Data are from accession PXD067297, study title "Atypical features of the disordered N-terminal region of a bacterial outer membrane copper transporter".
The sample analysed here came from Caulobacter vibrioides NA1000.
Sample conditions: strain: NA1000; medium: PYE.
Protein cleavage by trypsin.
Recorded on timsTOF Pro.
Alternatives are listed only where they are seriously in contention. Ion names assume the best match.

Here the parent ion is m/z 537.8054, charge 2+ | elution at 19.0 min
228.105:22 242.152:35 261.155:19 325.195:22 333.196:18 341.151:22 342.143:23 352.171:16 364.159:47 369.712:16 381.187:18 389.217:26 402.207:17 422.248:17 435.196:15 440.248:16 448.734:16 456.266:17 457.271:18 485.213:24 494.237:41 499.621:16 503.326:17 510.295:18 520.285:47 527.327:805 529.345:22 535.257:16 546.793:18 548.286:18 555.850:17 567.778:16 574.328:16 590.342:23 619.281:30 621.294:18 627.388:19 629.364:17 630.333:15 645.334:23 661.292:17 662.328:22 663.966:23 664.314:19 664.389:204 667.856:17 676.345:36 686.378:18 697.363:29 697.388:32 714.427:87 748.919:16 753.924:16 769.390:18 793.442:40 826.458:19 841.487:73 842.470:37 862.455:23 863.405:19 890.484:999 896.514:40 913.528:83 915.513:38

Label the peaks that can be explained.
364.159 = internal PEH, 510.295 = y5-17, 520.285 = a5, 527.327 = y5, 548.286 = b5, 645.334 = b6, 664.389 = y6, 793.442 = y7, 890.484 = y8

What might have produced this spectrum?
ALPEHPLAAR (98%)

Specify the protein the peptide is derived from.
Probable branched-chain-amino-acid aminotransferase (CCNA_03047, A0A0H3CDT0), residues 235 to 244.